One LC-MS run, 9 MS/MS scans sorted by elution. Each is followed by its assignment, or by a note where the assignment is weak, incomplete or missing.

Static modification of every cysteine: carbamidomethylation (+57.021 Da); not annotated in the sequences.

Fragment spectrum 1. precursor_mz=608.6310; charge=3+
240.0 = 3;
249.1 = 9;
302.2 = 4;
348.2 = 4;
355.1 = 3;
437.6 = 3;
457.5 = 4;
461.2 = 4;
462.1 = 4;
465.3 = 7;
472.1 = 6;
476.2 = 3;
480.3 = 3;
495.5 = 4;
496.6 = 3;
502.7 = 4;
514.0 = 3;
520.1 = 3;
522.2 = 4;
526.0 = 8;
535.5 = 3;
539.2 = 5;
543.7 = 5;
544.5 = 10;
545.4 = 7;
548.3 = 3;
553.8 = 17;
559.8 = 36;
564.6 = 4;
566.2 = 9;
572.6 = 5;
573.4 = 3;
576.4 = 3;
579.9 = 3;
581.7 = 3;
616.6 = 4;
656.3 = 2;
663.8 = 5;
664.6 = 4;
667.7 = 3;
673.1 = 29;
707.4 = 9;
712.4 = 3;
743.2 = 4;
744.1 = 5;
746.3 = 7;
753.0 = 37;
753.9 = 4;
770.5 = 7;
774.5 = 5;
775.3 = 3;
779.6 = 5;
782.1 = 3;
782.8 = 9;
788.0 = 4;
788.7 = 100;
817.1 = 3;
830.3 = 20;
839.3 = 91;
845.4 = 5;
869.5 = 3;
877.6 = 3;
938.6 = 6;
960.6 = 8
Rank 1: KKYVHCLNSTLCATE
Certainty: secure
Modified residues: only the fixed ones
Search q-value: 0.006
Protein match: Serine--tRNA ligase, cytoplasmic (SPAC29A4.15, O14018)
Position in protein: 387-401
Fragment annotation: [(249.1, "y2"), (480.3, "y4"), (526.0, "b13+++"), (553.8, "b14-H2O+++"), (559.8, "b14+++"), (566.2, "b9++ or y14+++"), (656.3, "b5"), (673.1, "b11++"), (753.0, "b12++"), (788.7, "b13++"), (830.3, "b14-H2O++ or b14-NH3++"), (839.3, "b14++")]

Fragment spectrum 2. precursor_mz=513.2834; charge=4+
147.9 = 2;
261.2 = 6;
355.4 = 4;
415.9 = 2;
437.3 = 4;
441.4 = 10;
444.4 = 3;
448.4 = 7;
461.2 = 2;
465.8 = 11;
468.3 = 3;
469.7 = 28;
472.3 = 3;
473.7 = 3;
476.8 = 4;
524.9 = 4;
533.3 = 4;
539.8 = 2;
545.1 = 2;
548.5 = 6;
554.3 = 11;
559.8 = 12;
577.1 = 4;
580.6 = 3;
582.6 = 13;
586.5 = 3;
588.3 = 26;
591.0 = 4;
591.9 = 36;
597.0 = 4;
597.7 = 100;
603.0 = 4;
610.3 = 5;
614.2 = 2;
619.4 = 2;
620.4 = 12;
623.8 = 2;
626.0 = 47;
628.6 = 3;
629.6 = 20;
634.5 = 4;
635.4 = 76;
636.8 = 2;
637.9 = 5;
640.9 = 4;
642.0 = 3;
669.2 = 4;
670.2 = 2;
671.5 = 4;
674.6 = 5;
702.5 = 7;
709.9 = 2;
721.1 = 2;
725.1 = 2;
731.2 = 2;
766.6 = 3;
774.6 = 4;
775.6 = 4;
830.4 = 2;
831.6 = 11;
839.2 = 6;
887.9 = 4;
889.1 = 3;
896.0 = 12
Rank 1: KIACHVTVRGPKAEEILE
Certainty: secure
Modified residues: only the fixed ones
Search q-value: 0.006
Protein match: Large ribosomal subunit protein uL5A (rpl1101, P0CT77)
Position in protein: 64-81
Fragment annotation: [(261.2, "y2"), (559.8, "b15+++"), (597.7, "b16+++"), (635.4, "b17+++"), (671.5, "y12++"), (674.6, "b12++"), (721.1, "y13++"), (774.6, "b14++"), (831.6, "y7"), (839.2, "b15++")]

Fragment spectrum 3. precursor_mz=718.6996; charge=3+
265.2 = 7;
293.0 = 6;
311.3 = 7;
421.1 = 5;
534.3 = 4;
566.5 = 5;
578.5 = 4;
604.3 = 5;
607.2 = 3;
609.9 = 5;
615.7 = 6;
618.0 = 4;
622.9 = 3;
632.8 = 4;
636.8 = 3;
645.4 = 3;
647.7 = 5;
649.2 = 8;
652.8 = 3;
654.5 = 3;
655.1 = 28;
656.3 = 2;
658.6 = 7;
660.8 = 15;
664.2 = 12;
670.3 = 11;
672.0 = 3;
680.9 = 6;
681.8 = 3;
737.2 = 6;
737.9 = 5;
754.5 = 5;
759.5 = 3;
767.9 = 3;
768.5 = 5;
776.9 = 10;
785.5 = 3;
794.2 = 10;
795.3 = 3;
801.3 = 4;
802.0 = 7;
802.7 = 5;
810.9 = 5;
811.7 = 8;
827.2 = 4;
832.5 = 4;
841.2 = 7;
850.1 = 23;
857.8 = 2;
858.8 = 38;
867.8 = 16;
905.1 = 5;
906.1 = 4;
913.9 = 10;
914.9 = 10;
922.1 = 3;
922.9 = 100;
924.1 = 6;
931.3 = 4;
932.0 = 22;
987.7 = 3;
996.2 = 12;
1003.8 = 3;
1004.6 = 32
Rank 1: YEQLIAKNRKDIENQYE
Certainty: secure
Modified residues: none
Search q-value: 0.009
Protein match: Keratin, type I cytoskeletal 9 (KRT9, P35527)
Position in protein: 330-346
Fragment annotation: [(265.2, "a2"), (311.3, "y2"), (534.3, "b4"), (622.9, "b10++"), (655.1, "y10++"), (754.5, "y12++"), (810.9, "y13++"), (858.8, "b14++"), (867.8, "y14++"), (913.9, "b15-H2O++ or b15-NH3++"), (922.9, "b15++"), (996.2, "y16++")]

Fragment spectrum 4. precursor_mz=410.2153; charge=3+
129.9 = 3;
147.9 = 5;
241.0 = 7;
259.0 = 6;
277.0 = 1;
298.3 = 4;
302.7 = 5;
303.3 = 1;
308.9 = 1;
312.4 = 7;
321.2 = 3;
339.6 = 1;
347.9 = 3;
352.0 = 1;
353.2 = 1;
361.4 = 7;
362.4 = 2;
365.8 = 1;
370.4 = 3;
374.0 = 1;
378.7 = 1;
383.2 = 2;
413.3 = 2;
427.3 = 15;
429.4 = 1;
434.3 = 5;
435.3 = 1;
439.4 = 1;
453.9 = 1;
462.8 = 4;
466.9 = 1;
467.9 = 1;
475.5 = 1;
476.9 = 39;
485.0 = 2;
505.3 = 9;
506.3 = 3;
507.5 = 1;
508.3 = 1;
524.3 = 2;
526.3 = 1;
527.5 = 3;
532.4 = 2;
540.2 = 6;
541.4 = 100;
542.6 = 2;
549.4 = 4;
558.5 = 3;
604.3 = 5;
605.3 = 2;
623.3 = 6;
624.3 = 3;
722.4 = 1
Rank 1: IFRADHLVEE
Certainty: probable
Modified residues: none
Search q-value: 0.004
Protein match: Putative glycine--tRNA ligase (grs1, Q10179)
Position in protein: 102-111
Fragment annotation: [(147.9, "y1"), (259.0, "y2-H2O"), (427.3, "b7++"), (476.9, "b8++"), (485.0, "y8++"), (541.4, "b9++"), (558.5, "y9++")]

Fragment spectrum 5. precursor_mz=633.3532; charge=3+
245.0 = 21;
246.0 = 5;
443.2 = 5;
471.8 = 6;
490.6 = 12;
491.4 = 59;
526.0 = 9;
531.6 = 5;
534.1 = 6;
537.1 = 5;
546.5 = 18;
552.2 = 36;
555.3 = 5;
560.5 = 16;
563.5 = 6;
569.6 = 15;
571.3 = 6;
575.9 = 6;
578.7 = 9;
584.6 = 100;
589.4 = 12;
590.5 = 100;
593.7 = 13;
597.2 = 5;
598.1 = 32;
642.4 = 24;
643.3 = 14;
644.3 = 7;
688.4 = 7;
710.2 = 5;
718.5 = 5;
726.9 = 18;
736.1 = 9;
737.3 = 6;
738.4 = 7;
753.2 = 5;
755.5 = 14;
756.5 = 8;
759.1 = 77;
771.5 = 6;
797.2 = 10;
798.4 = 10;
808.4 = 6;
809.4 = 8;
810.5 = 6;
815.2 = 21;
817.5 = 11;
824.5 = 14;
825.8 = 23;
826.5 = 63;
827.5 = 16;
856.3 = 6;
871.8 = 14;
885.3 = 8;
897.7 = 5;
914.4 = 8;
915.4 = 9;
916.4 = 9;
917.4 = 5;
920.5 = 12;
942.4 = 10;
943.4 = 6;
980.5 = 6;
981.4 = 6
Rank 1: RLSTIALALGPERTRDE
Certainty: probable
Modified residues: none
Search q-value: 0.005
Protein match: Protein phosphatase PP2A regulatory subunit A (paa1, Q9UT08)
Position in protein: 34-50
Fragment annotation: [(245.0, "y2-H2O"), (571.3, "b5"), (584.6, "b16+++"), (642.4, "b6"), (738.4, "b7-NH3"), (755.5, "b7"), (756.5, "b7 13C"), (771.5, "y14++"), (815.2, "y15++"), (826.5, "b8"), (827.5, "b8 13C"), (871.8, "y16++")]

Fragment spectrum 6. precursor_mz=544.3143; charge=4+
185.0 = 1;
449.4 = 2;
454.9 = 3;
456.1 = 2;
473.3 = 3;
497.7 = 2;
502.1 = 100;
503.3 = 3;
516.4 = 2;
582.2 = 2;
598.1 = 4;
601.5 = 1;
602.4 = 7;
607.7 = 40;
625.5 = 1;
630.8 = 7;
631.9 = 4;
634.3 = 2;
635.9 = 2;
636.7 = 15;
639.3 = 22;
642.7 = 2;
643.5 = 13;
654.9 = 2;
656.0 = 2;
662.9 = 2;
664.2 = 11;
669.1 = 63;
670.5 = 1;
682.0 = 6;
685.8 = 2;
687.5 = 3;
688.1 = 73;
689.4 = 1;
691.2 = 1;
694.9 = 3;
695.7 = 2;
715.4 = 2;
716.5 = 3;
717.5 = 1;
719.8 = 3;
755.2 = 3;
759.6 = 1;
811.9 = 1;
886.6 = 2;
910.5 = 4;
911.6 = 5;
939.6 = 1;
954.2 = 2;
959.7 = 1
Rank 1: IGPSPTLAGMAKRTLKLKYE
Certainty: probable
Modified residues: none
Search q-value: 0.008
Protein match: Fatty acid synthase subunit alpha (fas2, Q10289)
Position in protein: 48-67
Fragment annotation: [(607.7, "y16+++"), (636.7, "y17+++"), (669.1, "y18+++"), (688.1, "y19+++"), (755.2, "y13++"), (910.5, "y16++")]

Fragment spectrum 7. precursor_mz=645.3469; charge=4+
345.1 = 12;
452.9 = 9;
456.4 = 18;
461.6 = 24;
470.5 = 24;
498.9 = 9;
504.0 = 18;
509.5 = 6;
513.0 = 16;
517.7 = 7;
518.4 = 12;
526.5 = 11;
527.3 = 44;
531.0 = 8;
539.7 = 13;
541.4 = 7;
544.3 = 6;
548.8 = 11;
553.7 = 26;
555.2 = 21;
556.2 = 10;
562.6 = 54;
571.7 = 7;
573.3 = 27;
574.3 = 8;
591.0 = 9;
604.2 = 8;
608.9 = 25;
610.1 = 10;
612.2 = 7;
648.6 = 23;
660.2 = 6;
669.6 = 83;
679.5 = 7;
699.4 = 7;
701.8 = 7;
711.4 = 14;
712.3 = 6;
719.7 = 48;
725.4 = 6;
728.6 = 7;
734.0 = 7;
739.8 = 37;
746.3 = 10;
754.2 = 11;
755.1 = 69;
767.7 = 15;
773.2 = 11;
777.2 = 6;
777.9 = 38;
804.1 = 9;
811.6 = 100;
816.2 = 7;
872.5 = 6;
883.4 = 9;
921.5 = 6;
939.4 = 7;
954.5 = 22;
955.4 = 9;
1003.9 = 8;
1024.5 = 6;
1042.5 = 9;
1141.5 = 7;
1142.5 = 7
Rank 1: FIKHINSVLAGDPDVGSRVPINTE
Certainty: probable
Modified residues: none
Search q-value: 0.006
Protein match: Fimbrin (fim1, O59945)
Position in protein: 118-141
Fragment annotation: [(345.1, "y3-H2O"), (470.5, "b8++"), (527.3, "b9++"), (555.2, "y5-H2O"), (556.2, "y5-H2O 13C"), (562.6, "b10++"), (573.3, "y5"), (574.3, "y5 13C"), (591.0, "b11++"), (648.6, "b12++"), (669.6, "b19+++"), (728.6, "y14++"), (739.8, "b21+++"), (777.9, "b22+++"), (804.1, "b15++"), (921.5, "b8-H2O"), (939.4, "b8"), (954.5, "y9-H2O or b18++"), (1003.9, "b19++")]

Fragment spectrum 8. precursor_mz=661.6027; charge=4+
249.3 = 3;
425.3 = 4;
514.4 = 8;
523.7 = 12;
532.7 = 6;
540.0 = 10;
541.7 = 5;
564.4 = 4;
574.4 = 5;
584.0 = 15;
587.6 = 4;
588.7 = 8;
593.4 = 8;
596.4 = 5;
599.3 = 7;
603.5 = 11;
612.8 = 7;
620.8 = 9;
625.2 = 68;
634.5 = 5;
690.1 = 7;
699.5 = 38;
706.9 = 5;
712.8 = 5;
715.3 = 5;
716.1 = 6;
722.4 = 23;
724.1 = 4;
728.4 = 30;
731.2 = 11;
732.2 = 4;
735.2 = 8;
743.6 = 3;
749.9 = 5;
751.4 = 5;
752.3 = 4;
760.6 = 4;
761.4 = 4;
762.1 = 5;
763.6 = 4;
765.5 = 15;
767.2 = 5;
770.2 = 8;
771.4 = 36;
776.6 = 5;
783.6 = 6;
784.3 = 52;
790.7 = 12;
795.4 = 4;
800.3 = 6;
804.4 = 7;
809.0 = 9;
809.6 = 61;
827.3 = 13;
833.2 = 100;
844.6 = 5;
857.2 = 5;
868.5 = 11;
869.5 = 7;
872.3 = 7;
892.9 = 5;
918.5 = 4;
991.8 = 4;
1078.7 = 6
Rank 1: IVSIAKRTGANLVHPGYGFLSENAE
Certainty: uncertain
Not ruled out: KKLNKYSETITGPKSQGASQAMLY (outside chance)
Fragment annotation, assuming the first: [(593.4, "b17+++"), (699.5, "b20+++"), (728.4, "b21+++"), (731.2, "b14++"), (771.4, "b22+++"), (809.6, "y7"), (833.2, "b24+++")]

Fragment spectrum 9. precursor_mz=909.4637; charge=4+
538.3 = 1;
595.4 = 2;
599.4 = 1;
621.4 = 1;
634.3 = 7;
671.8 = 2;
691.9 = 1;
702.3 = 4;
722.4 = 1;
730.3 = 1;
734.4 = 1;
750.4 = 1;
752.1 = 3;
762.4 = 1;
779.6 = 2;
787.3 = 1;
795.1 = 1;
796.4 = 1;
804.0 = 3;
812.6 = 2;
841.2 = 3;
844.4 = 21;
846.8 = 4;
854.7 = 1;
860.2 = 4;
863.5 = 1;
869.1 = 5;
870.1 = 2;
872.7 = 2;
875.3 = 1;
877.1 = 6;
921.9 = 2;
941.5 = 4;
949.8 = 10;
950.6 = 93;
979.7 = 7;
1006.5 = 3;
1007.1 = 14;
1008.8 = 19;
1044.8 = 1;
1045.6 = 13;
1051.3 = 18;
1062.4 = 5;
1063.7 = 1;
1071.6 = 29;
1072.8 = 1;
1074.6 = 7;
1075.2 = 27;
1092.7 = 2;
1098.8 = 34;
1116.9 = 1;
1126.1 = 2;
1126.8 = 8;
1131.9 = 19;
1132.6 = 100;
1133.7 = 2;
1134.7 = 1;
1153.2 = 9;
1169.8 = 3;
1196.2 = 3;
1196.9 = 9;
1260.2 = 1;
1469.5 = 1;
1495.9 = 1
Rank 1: LQTAAQSSSLEKSYELPDGQVITIGNERFRAPE
Certainty: probable
Modified residues: none
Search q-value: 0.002
Protein match: Actin (act1, P10989)
Position in protein: 227-259
Fragment annotation: [(812.6, "b15++"), (844.4, "y15++"), (860.2, "b16-H2O++"), (869.1, "b16++"), (949.8, "y17++"), (1051.3, "y28+++"), (1131.9, "y31+++"), (1196.2, "y21++")]

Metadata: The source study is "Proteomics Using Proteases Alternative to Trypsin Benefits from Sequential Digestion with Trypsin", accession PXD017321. The sample comes from Schizosaccharomyces pombe OY26. The sample: strain: oy26; material: whole cell lysate; extract: in-gel digest with GluC. Enzyme: Glu-C. Setup: LTQ Orbitrap Elite, CID. The fragment scans are low resolution (about ±0.5 m/z).